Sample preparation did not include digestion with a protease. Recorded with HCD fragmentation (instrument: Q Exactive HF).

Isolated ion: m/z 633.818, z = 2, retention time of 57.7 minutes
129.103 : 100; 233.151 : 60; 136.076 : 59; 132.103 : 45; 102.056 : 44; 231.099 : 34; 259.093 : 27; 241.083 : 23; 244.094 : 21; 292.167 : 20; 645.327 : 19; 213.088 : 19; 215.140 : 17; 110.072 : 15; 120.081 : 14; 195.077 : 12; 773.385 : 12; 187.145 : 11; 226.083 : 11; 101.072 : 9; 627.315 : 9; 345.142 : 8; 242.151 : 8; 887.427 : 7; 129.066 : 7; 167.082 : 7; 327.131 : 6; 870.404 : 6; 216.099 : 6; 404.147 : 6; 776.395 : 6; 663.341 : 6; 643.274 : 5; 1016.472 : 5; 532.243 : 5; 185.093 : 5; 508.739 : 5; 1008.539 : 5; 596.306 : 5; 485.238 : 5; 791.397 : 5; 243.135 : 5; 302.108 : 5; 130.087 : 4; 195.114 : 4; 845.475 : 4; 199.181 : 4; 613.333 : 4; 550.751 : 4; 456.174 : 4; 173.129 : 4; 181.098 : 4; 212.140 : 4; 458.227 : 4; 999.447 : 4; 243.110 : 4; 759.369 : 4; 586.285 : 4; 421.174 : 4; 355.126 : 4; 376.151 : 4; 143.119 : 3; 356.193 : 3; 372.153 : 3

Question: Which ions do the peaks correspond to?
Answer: 132.103: y1; 233.151: y2; 845.475: y7; 1008.539: y8; 259.093: b2; 663.341: b5; 791.397: b6; 215.140: y2-H2O; 458.227: y4-H2O; 586.285: y5-H2O; 241.083: b2-H2O; 404.147: b3-H2O; 532.243: b4-H2O; 645.327: b5-H2O; 773.385: b6-H2O; 887.427: b7-H2O; 1016.472: b8-H2O; 508.739: b8-H2O++; 102.056: a1; 231.099: a2; 216.099: internal NE-CO; 226.083: internal NE-H2O; 242.151: internal LQ; 243.110: internal QN; 244.094: internal NE; 292.167: internal YK; 327.131: internal NET-H2O; 345.142: internal NET; 356.193: internal LQN; 372.153: internal QNE; 485.238: internal LQNE; 101.072: Q immonium; 136.076: Y immonium

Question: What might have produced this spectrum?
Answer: EEYKLQNETL
Confidence: 0.99
Other candidates: none in contention

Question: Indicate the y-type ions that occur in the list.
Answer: y1, y2, y7 and y8.